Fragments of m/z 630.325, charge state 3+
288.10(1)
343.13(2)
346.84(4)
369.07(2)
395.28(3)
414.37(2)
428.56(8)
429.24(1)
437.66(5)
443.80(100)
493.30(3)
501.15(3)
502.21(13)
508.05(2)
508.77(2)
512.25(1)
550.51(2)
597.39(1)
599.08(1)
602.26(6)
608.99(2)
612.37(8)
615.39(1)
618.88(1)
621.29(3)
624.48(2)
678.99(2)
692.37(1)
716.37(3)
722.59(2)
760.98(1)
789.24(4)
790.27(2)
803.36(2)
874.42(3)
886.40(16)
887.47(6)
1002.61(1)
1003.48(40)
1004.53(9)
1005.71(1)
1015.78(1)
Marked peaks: 443.80: y8^2+; 1003.48: b7; 886.40: y8; 502.21: b7^2+; 1004.53: b7 13C; 887.47: y8 13C; 346.84: y6^2+; 789.24: y7; 874.42: b6; 395.28: y7^2+; 716.37: b4; 493.30: b7-18^2+; 624.48: prec-18^3+; 369.07: y3; 790.27: y7 13C
Hits:
1. (+229.16)-QETQSAEPPPPEPPR: 0.99
Modified residues: a TMT 6/10/11-plex tag on the N-terminus | Calculated monoisotopic mass: 1887.9529 Da | Source protein: CD99 antigen-like protein 2 (Cd99l2, Q8BIF0) | Residues: 222-236 | Observed mass: 1887.953 Da | Order taken from the database: Q1-Q4, S5-A6, P10-E12, P13-R15

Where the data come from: The study's record names Homo sapiens and Mus musculus. Conditions of this sample: material: hippocampus; tmt channels: Ubqln2 knockout and wild type littermates mixed; method: TMT10-plex SPS-MS3, Orbitrap Fusion; fraction: 4. The proteins had been digested by trypsin. Fragmentation: CID. MS2 resolution: low (0.5 m/z tolerance).